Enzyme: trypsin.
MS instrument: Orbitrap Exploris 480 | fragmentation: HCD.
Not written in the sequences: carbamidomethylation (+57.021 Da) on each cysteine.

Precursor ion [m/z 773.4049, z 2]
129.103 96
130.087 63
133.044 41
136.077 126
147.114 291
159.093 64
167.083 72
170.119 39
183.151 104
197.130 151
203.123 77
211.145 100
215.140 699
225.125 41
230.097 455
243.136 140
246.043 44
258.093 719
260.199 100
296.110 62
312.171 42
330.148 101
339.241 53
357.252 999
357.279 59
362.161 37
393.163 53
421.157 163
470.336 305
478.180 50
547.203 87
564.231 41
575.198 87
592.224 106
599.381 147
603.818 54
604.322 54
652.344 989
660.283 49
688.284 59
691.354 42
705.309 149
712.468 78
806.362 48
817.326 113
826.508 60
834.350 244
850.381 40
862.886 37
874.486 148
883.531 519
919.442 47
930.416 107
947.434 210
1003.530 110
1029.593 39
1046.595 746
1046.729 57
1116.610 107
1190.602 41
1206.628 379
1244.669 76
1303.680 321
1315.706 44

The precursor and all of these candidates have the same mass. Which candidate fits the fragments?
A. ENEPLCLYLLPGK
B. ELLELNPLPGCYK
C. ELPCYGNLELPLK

Answer: C (ELPCYGNLELPLK).

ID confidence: 99%
Peak assignments:
147.114  y1
260.199  y2
357.252  y3
470.336  y4
599.381  y5
712.468  y6
826.508  y7
883.531  y8
1046.595  y9
1206.628  y10
603.818  y10^2
1303.680  y11
652.344  y11^2
243.136  b2
834.350  b7
947.434  b8
129.103  y1-H2O
130.087  y1-NH3
339.241  y3-H2O
225.125  b2-H2O
817.326  b7-NH3
930.416  b8-NH3
215.140  a2
806.362  a7
919.442  a8
183.151  internal LP-CO
211.145  internal LP
230.097  internal PC-CO
258.093  internal PC
421.157  internal PCY
478.180  internal PCYG
592.224  internal PCYGN
705.309  internal PCYGNL
133.044  immonium C(cam)
136.077  immonium Y
604.322  y10^2 13C